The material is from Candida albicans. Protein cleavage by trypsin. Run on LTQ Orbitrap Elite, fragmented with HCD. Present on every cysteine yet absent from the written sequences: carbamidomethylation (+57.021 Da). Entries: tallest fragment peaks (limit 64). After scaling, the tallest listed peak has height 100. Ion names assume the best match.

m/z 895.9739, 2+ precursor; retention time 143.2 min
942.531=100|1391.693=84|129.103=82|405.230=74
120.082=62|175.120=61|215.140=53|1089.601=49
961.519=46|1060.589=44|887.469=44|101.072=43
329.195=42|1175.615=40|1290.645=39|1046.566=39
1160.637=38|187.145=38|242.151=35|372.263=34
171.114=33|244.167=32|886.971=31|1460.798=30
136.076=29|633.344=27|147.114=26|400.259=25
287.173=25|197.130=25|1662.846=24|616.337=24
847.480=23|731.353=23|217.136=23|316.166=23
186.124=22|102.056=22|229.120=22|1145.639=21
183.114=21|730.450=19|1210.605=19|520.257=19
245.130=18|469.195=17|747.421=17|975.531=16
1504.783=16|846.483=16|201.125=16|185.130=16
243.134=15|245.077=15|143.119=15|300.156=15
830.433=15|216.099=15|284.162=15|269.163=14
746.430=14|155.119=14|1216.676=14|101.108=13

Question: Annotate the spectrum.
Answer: y1 +R = 175.120, y3 +VM = 405.230, y4 +D = 520.257, y5 +L = 633.344, y6 +I = 746.430, y7 +T = 847.480, y8 +N = 961.519, y9 +V = 1060.589, y10 +D = 1175.615, y11 +D = 1290.645, y12 +T = 1391.693, y13 +I = 1504.783, y15 +GT = 1662.846, b2 +KG = 186.124, b3 +T = 287.173, b4 +I = 400.259, b6 +TD = 616.337, b8 +DV = 830.433, b3-18 = 269.163, a1 = 101.108, a4 = 372.263, precursor-18(2+) = 886.971, precursor-17(2+) = 887.469

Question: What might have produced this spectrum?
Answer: KGTITDDVNTILDVMR [99%]

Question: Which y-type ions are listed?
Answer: y1, y3, y4, y5, y6, y7, y8, y9, y10, y11, y12, y13 and y15.

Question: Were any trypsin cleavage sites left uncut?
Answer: 1, after K1.